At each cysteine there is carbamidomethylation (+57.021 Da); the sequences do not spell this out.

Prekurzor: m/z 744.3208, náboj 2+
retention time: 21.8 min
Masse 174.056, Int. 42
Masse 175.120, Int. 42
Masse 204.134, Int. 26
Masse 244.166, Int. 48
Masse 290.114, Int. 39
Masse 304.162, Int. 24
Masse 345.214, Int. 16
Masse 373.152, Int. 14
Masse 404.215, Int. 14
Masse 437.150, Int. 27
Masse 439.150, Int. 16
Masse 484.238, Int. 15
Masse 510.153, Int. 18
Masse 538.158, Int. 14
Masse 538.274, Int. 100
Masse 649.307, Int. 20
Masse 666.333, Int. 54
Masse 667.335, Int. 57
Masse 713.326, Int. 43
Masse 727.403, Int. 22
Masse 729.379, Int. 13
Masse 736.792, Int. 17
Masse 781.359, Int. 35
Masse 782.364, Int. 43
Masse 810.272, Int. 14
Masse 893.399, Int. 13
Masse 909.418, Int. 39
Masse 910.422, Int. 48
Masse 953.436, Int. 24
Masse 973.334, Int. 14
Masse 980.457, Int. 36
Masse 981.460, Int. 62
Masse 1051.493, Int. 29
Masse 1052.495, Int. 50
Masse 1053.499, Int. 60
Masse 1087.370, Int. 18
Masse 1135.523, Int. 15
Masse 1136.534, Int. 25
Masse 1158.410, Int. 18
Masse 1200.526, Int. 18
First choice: AW(+31.99)M(+15.99)AAQDQPHER
Assignment confidence: very likely
Chemical formula: C61H90N20O22S | Theoretical neutral mass: 1486.6259 Da | Explained intensity: 37% | Cleavages seen: 9 of 11 | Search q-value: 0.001 | Neutral mass: 1486.627 Da
Explained peaks: 175.12 y1+, 290.11 b2+, 304.16 y2+, 373.15 b3-CH4SO+, 437.15 b3+, 538.27 y4+, 649.31 y5-NH3+, 666.33 y5+, 781.36 y6+, 909.42 y7+, 980.46 y8+, 1051.49 y9+

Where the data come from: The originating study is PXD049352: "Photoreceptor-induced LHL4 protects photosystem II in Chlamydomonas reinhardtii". The sample was sourced from Chlamydomonas reinhardtii. Mildly lysed cells crosslinked with DMTMM, thylakoids purified and separated by BN-PAGE; LHL4 bands excised, re-crosslinked, in-gel digested; 180 min LC gradient, Orbitrap Exploris 480, stepped HCD, charge 3-8. Proteins were digested with trypsin. Run on Orbitrap Exploris 480.